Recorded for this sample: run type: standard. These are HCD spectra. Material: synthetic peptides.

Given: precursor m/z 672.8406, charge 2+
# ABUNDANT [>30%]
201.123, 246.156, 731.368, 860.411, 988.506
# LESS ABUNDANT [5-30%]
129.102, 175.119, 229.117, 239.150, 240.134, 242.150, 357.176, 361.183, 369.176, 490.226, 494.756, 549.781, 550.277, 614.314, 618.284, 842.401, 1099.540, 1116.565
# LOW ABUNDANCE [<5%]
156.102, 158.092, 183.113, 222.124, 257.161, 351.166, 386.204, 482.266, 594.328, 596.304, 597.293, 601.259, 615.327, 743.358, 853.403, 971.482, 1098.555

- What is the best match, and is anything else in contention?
  DIQKELQEDAR
How sure: 0.99

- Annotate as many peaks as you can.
  y1-NH3 158.09, y1 175.12, a2 201.12, b2 229.12, internal IQ 242.15, y2 246.16, internal QK 257.16, b3 357.18, y3 361.18, internal QKE 386.20, y4 490.23, y8²⁺ 494.76, y9-H2O²⁺ 549.78, y9-H2O²⁺ iso1 550.28, b5-H2O 596.30, b5-NH3 597.29, y5-NH3 601.26, b5 614.31, y10²⁺ 615.33, y5 618.28, y6 731.37, y7-H2O 842.40, y7 860.41, y8-NH3 971.48, y8 988.51, y9-H2O 1098.56, y9 1116.57

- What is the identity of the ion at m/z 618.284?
  The ion y5 gives the peak at m/z 618.284; it corresponds to the last 5 residues (QEDAR), charge 1+.

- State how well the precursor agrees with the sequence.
  Since the calculated m/z is 672.8413, the error works out to -1.1 ppm.

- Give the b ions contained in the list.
  b2, b3 and b5.